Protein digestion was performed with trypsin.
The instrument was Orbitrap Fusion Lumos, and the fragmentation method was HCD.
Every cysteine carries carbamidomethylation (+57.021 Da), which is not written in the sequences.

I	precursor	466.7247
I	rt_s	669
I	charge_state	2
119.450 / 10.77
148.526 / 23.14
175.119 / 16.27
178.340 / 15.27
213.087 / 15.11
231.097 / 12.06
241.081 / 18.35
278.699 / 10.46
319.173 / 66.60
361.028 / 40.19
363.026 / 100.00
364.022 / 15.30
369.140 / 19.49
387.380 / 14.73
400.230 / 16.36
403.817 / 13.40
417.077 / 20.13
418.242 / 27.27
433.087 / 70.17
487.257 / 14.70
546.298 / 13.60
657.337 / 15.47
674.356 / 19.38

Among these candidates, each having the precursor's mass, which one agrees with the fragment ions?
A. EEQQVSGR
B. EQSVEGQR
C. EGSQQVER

A, that is, EEQQVSGR.

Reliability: high, 99%
Annotation:
ion	m/z
y1	175.119
y3	319.173
y4	418.242
y5	546.298
y6	674.356
y4-H2O	400.230
y6-NH3	657.337
b2-H2O	241.081
b3-H2O	369.140
a2	231.097